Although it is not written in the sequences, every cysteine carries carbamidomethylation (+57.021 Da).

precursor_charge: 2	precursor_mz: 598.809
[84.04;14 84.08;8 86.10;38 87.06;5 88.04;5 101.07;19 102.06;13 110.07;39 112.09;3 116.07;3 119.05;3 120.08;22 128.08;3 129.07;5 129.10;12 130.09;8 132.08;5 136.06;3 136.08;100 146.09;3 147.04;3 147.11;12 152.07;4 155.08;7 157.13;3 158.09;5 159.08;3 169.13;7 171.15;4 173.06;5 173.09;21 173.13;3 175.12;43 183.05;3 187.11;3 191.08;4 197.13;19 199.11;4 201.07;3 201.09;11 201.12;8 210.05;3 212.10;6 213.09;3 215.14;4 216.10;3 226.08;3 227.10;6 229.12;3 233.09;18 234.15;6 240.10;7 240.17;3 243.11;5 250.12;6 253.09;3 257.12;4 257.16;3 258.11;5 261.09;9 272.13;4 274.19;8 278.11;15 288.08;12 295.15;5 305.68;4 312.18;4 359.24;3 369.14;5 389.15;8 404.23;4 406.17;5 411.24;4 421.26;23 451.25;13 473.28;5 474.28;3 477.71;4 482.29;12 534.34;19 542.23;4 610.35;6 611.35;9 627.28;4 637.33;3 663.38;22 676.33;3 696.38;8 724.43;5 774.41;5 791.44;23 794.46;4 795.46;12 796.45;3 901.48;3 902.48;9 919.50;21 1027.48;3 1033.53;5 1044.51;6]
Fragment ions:
mz,ion
136.08,imm. Y
175.12,y1
86.10,imm. L/I
421.26,y3
791.44,y6
120.08,imm. F
663.38,y5
919.50,y7
101.07,imm. Q
534.34,y4
278.11,b2
84.04,imm. E-H2O
102.06,imm. E
451.25,y7-H2O++
902.48,y7-NH3
261.09,b2-NH3
274.19,y2
389.15,b3-NH3
240.10,int QE-H2O
250.12,a2
258.11,int QE
1033.53,y8
774.41,y6-NH3
406.17,b3
158.09,y1-NH3
243.11,int NQ
87.06,imm. N
404.23,y3-NH3
257.12,int QQ
112.09,imm. R-NH3
257.16,y2-NH3
901.48,y7-H2O
Candidate peptides:
#1 YNQQEIFVR	0.99
Formula: C54H81N15O16
Matched intensity: 53%
Backbone bonds with an ion: 8 of 8
Protein's organism: Caenorhabditis elegans
Observed mass: 1195.603 Da
Stretches of unproven order: none

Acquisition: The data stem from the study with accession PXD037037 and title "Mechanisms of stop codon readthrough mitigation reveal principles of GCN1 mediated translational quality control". Species in the dataset: Caenorhabditis elegans and Homo sapiens. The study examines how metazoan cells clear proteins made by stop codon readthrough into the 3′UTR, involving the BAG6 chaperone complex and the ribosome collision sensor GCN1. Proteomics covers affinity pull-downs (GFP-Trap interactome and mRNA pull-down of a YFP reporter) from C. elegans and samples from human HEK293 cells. Proteins were subjected to digestion with trypsin. The spectra come from Q Exactive HF, and fragmentation was by HCD.